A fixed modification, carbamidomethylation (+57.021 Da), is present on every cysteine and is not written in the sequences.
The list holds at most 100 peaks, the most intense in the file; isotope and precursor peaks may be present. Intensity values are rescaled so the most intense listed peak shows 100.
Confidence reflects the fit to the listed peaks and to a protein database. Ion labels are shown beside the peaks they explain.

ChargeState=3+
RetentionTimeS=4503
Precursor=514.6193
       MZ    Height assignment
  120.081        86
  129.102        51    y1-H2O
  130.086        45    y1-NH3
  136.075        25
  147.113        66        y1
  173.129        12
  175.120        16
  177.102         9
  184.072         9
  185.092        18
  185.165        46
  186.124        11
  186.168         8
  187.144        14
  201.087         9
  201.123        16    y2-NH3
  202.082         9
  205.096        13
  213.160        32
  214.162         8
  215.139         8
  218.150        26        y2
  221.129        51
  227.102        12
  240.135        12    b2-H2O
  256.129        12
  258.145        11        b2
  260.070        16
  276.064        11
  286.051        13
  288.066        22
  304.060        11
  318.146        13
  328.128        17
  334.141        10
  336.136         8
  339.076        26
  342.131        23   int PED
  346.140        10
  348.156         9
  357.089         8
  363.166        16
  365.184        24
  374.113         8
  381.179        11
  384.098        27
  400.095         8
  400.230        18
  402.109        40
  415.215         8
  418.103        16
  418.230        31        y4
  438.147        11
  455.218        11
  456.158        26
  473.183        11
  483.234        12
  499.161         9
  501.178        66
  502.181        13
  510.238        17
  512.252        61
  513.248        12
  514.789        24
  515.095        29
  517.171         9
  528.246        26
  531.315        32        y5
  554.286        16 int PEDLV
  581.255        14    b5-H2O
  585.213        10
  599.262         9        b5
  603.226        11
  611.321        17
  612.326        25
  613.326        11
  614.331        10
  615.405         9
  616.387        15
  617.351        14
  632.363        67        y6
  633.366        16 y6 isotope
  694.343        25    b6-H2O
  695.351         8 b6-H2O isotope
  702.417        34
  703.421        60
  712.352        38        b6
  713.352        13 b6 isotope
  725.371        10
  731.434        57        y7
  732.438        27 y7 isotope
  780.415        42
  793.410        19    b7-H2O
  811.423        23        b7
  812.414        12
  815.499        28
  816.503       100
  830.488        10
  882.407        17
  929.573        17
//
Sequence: EKPEDLVVTLAEAK, probability 99%
Elemental formula: C68H116N16O24; Precursor mass error: +0.8 ppm; Source protein: Maf-like protein DDB_G0281937 (KIW84_042842, A0A9D4XDR6); Location: 45-58; Observed mass: 1540.836 Da

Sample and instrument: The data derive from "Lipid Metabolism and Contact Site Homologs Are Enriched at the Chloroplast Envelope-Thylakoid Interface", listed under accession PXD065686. Organism of origin: Lathyrus oleraceus. The sample: material: chloroplast membrane fraction; extract: sucrose gradient membrane fraction, in-gel tryptic digest. The peptides result from digestion with trypsin. MS used: Orbitrap Eclipse.